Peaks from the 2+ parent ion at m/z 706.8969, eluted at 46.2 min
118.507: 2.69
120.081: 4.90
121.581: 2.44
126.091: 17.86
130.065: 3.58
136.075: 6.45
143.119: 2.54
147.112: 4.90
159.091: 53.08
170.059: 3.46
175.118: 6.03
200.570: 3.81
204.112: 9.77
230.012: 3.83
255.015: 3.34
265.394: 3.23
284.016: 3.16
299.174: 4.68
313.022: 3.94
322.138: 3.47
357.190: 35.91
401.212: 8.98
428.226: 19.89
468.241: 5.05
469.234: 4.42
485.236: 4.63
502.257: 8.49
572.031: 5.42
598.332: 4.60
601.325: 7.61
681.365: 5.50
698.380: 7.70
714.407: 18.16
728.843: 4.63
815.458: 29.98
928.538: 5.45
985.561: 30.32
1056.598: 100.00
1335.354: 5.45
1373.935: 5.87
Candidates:
- [Acetyl]-WKAGLTIVTPER (almost certain, 98%)
Chemical formula: C65H105N17O18 | Mass error: -2.2 ppm | Backbone bonds with an ion: 9 of 11 | Organism: Homo sapiens
Ions assigned: 159.091 imm W, 175.118 y1, 357.190 b2, 401.212 y3, 428.226 b3, 485.236 y4-NH3, 502.257 y4, 598.332 b5, 601.325 y5, 681.365 b6-H2O, 698.380 prec-NH3++, 714.407 y6, 815.458 y7, 928.538 y8, 985.561 y9, 1056.598 y10

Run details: The sample under study is from Homo sapiens. The digestion used trypsin. Peptides were fragmented with HCD.